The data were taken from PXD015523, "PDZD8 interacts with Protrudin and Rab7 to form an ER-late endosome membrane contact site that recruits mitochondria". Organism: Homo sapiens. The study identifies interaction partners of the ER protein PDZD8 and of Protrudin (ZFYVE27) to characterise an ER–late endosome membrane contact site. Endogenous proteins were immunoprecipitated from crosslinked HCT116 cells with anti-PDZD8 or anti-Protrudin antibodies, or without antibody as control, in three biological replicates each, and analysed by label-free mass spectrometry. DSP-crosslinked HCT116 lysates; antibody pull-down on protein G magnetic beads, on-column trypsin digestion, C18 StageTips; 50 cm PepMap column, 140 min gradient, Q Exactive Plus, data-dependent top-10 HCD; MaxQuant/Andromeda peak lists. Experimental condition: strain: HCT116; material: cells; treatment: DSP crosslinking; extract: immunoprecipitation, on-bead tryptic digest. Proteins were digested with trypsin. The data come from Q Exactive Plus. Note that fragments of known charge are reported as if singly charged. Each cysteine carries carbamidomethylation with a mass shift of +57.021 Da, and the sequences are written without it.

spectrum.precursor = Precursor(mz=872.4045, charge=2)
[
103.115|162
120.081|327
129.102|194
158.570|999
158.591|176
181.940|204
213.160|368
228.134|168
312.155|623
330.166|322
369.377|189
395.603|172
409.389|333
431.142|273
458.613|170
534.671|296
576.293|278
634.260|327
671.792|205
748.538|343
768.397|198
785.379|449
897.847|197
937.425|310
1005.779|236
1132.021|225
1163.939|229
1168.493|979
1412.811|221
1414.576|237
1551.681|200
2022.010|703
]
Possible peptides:
- ETVFVCASCNQTLSK 0.90
PTMs: only the fixed ones | Formula: C72H118N20O26S2 | Share of listed intensity explained: 29% | Protein match: Protrudin (ZFYVE27, Q5T4F4) | Position in protein: 397-411 | Observed mass: 1742.794 Da
Ions assigned: 120.08 [immonium F]; 129.10 [y1-H2O]; 312.16 [b3-H2O]; 330.17 [b3]; 576.29 [b5]; 937.43 [y8]; 1168.49 [b10]